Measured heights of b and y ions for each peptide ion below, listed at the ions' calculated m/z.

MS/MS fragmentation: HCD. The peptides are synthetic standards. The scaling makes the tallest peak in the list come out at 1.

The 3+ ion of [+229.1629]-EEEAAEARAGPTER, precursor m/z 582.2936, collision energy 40
1386.66[0.040] <y13>
1257.62[0.010] <y12>
1057.54[0.010] <y10>
959.45[0.080] <b7>
888.41[0.390] <b6>
857.46[0.010] <y8>
785.88[0.240] <b13 2+>
759.37[0.500] <b5>
721.36[0.100] <b12 2+>
693.83[0.170] <y13 2+>
688.34[0.630] <b4>
670.84[0.020] <b11 2+>
630.32[0.550] <y6>
629.31[0.120] <y12 2+>
622.31[0.220] <b10 2+>
617.30[0.560] <b3>
593.80[0.020] <b9 2+>
564.79[0.230] <y11 2+>
559.28[0.370] <y5>
558.28[0.140] <b8 2+>
529.27[0.030] <y10 2+>
502.26[0.140] <y4>
493.75[0.020] <y9 2+>
488.26[0.270] <b2>
429.23[1.000] <y8 2+>
405.21[0.040] <y3>
393.71[0.040] <y7 2+>
359.21[0.180] <b1>
304.16[0.060] <y2>
251.63[0.050] <y4 2+>
175.12[0.980] <y1>

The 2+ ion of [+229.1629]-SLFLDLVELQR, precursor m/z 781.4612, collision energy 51
918.55[0.070] <b6>
872.48[0.010] <y7>
805.47[1.000] <b5>
757.46[0.120] <y6>
690.44[0.140] <b4>
644.37[0.030] <y5>
577.35[0.570] <b3>
545.30[0.040] <y4>
430.29[0.630] <b2>
416.26[0.190] <y3>
317.20[1.000] <b1>
303.18[0.140] <y2>
175.12[0.690] <y1>

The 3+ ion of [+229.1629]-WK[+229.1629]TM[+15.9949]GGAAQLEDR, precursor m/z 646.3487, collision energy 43
916.45[0.160] <y9>
802.41[0.050] <y7>
773.51[0.020] <b2>
731.37[0.050] <y6>
660.33[0.040] <y5>
639.36[0.030] <b8 2+>
603.84[0.070] <b7 2+>
568.32[0.050] <b6 2+>
532.27[0.060] <y4>
437.78[0.090] <b3 2+>
419.19[0.050] <y3>
416.25[0.210] <b1>
387.26[0.110] <b2 2+>
290.15[0.440] <y2>
175.12[1.000] <y1>

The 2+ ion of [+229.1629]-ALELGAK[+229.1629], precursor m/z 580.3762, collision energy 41
859.55[0.330] <y6>
784.48[0.160] <b6>
746.46[0.230] <y5>
713.44[0.350] <b5>
656.42[0.340] <b4>
617.42[0.510] <y4>
543.33[1.000] <b3>
504.33[0.650] <y3>
447.31[0.250] <y2>
414.29[0.500] <b2>
376.28[0.640] <y1>
301.21[0.820] <b1>

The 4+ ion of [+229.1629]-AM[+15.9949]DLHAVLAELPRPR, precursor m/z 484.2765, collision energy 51
951.57[0.069] <y8>
838.49[0.207] <y7>
767.45[0.069] <y6>
676.35[0.310] <b4>
638.41[0.172] <y5>
563.27[0.828] <b3>
561.34[0.138] <y10 2+>
525.82[0.103] <y9 2+>
525.33[0.276] <y4>
476.29[0.172] <y8 2+>
448.24[0.138] <b2>
442.73[0.103] <b6 2+>
428.27[0.069] <y3>
420.25[0.069] <y11 3+>
419.75[0.103] <y7 2+>
407.21[0.241] <b5 2+>
319.71[0.310] <y5 2+>
301.21[1.000] <b1>
272.17[0.655] <y2>
263.17[0.207] <y4 2+>
175.12[0.517] <y1>